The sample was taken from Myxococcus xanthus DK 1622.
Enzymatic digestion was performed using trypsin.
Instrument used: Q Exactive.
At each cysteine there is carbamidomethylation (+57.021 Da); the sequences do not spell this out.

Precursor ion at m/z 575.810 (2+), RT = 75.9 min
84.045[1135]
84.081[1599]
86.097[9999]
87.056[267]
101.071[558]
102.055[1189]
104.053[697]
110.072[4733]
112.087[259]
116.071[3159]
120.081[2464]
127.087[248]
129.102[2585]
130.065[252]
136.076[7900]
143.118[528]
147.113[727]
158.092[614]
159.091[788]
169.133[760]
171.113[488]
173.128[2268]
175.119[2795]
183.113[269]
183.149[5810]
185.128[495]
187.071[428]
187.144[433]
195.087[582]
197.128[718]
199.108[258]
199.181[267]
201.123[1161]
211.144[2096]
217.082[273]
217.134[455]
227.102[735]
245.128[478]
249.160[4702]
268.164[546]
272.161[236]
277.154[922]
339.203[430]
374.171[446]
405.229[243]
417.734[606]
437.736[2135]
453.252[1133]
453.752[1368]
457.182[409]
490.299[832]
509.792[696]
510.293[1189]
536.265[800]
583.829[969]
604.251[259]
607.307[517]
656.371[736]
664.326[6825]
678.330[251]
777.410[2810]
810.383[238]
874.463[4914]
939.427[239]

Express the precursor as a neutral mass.
1149.605 Da = 2 × (m/z − 1.00728).

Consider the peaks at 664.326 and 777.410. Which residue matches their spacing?
They sit 113.084 apart, and that matches leucine or isoleucine (L/I) (residue mass 113.084).

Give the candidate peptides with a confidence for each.
1) YLPLGAMVMR, 99%

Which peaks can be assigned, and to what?
86.10 = immonium L/I | 136.08 = immonium Y | 664.33 = y6 | 183.15 = internal LP-CO | 874.46 = y8 | 249.16 = a2 | 777.41 = y7 | 175.12 = y1 | 437.74 = y8++ | 211.14 = internal LP | 277.15 = b2 | 536.27 = y4 | 104.05 = immonium M | 158.09 = y1-NH3 | 268.16 = internal PLG | 143.12 = internal LG-CO | 607.31 = y5 | 171.11 = internal LG | 339.20 = internal PLGA | 112.09 = immonium R-NH3 | 405.23 = y3

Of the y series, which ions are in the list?
y1, y3, y4, y5, y6, y7 and y8.

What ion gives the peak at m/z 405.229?
The peak at m/z 405.229 comes from y3, that is, the last 3 residues (VMR), charge 1+.

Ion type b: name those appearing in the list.
b2.